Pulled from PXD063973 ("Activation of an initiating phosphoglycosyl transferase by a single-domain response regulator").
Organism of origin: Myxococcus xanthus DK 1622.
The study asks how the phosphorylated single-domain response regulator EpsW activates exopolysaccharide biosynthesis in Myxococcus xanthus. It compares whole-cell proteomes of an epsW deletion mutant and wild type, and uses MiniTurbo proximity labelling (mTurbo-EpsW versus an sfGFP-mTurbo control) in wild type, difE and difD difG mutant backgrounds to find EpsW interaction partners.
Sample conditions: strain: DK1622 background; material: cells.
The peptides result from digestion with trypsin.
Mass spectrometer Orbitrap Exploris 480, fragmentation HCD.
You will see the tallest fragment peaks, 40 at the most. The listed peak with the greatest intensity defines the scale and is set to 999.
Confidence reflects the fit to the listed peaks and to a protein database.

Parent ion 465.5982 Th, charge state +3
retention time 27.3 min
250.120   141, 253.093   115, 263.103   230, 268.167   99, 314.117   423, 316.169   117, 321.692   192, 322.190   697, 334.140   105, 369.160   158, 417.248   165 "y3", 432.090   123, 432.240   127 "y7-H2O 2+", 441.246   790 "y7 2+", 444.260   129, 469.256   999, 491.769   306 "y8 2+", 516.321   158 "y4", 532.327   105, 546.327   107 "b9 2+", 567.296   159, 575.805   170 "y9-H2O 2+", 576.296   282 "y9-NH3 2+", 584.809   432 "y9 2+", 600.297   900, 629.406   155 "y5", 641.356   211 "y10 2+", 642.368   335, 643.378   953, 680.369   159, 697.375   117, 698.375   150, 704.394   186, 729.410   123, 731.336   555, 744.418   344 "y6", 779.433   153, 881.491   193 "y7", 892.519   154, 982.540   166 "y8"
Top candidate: LIWTHDLVLER - 99%
Mods: none
Monoisotopic mass: 1393.7718 Da
Mass error: +0.7 ppm
Intensity explained: 32%
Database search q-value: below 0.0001
Organism: Myxococcus xanthus
Precursor neutral mass: 1393.773 Da